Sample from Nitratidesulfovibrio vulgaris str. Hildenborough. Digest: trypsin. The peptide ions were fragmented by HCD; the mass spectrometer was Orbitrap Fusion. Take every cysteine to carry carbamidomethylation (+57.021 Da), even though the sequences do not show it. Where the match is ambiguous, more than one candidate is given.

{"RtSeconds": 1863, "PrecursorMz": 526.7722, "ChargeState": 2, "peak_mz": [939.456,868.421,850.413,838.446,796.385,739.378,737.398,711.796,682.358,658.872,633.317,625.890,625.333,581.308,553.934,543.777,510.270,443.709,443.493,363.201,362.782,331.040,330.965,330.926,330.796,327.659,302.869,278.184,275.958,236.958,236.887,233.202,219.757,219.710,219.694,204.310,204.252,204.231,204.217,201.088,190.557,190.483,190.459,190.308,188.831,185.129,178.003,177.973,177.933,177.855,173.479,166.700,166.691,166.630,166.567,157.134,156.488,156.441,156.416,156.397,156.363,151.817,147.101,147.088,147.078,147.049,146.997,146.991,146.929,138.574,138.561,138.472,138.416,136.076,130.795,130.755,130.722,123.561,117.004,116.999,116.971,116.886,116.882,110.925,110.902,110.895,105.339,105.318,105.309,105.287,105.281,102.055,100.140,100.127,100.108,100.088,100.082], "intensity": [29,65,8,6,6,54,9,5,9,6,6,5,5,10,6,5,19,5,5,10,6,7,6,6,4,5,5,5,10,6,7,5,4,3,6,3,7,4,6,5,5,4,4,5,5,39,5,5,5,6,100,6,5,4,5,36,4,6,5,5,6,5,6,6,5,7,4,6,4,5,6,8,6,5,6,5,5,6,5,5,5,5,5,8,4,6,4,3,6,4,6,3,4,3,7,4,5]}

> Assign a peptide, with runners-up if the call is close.
LAEGTAFTSR 0.99

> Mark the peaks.
868.421 → y8
739.378 → y7
185.129 → b2
157.134 → a2
939.456 → y9
510.270 → y4
581.308 → y5
363.201 → y3
682.358 → y6
850.413 → y8-H2O
102.055 → imm(E)

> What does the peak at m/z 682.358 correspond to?
It is y6 at m/z 682.358: the last 6 residues (TAFTSR), charge 1+.

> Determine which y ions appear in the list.
y3, y4, y5, y6, y7, y8 and y9.

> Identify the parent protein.
Menaquinone reductase, molybdopterin-binding-like subunit (qrcB, Q72E84), residues 527 to 536.

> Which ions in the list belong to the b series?
b2.